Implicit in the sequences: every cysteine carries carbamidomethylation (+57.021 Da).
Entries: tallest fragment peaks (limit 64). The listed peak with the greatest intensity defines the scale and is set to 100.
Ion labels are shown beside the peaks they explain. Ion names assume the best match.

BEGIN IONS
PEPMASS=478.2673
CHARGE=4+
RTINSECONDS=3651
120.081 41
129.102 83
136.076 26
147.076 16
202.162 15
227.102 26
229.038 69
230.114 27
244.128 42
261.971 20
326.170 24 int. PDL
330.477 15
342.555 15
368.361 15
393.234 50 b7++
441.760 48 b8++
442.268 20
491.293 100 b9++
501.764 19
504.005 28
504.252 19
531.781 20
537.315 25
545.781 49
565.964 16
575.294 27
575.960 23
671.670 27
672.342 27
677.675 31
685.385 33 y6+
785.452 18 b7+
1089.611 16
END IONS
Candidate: KSRLQTAPVPM[Oxidation]PDLKNV 90%
PTMs: oxidation on M11 | Chemical formula: C83H144N24O25S | Calculated mass: 1909.0455 Da | Bonds covered: 4 of 16 | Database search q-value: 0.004 | Protein match: Microtubule-associated protein tau (MAPT, P10636) | Organism: Homo sapiens | Neutral mass: 1909.040 Da | Order not shown by the fragments: K1-A7, P10-M11, P12-V17

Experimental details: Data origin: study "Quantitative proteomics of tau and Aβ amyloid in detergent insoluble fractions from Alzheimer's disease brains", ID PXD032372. The sample was taken from Homo sapiens. The sample: material: frontal cortex; clinical group: Alzheimer's disease. The enzyme used for digestion was Lys-N. MS2 spectra: HCD, acquired on Orbitrap Eclipse.